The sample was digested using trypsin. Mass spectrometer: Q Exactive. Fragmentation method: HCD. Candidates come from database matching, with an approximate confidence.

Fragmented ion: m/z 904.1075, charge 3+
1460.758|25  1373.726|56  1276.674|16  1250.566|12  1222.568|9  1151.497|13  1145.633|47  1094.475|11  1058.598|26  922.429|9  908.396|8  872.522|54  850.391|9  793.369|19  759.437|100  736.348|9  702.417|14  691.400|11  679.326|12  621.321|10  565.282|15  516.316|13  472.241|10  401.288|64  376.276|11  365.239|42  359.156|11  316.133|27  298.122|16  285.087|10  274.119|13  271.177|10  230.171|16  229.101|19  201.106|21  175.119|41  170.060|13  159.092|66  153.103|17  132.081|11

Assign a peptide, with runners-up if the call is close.
- [TMT6plex]-WDNNYGDGVSPMSWIGSVDILR (99%)

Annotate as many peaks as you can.
159.092 = imm W | 175.119 = y1 | 201.106 = int. PM-CO | 229.101 = int. PM | 230.171 = whole tag | 271.177 = y2-NH3 | 274.119 = int. SW | 298.122 = int. SPM-H2O | 316.133 = int. SPM | 359.156 = int. DGVS | 401.288 = y3 | 516.316 = y4 | 702.417 = y6 | 759.437 = y7 | 872.522 = y8 | 922.429 = b5 | 1058.598 = y9 | 1094.475 = b7 | 1145.633 = y10 | 1151.497 = b8 | 1222.568 = a9 | 1250.566 = b9 | 1276.674 = y11 | 1373.726 = y12 | 1460.758 = y13

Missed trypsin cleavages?
It has none.

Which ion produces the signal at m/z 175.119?
That peak, m/z 175.119, is y1: the last residue (R), charge 1+.

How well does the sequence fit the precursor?
The expected m/z is 904.1093, making the error -2.0 ppm.